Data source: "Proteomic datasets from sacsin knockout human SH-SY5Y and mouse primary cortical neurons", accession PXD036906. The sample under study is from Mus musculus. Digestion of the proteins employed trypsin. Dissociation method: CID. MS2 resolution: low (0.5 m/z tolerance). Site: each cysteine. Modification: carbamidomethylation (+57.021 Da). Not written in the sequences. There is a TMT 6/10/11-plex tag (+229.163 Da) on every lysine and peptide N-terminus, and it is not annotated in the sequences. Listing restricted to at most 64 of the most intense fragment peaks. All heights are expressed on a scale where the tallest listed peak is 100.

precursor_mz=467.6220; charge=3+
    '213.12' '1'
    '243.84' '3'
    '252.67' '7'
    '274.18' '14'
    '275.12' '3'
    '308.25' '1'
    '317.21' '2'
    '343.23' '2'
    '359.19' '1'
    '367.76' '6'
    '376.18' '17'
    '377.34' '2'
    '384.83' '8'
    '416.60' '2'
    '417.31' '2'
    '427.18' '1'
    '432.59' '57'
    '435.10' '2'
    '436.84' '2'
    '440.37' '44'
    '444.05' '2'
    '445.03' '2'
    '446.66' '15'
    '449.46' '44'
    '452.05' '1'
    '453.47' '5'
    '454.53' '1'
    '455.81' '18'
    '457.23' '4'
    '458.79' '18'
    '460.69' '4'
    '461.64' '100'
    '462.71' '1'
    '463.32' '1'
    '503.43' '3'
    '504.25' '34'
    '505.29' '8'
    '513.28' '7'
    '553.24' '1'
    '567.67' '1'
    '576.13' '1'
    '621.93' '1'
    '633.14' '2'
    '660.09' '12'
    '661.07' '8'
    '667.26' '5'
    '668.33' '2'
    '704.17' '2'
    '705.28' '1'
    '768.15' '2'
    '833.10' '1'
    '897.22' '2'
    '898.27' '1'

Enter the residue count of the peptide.
8 residues.

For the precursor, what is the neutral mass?
The calculation (m/z − 1.00728) × 3 returns 1399.844 Da.

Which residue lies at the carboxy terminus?
Lysine, i.e. K.

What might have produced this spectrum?
IPLNTEQK
Probability: 99%

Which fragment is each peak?
252.67 is y2²⁺, 317.21 is y3²⁺, 367.76 is y4²⁺, 376.18 is y1, 377.34 is y1 isotope, 384.83 is b5²⁺, 440.37 is b2 or b6-H2O²⁺, 449.46 is b6²⁺, 461.64 is p-H2O³⁺, 504.25 is y2, 505.29 is y2 isotope, 513.28 is b7²⁺, 667.26 is b4, 668.33 is b4 isotope

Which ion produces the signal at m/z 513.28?
Ion: b7²⁺. m/z: 513.28. Corresponds to the first 7 residues (IPLNTEQ), charge 2+.

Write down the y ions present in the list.
y1, y2, y3 and y4.

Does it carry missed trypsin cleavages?
No.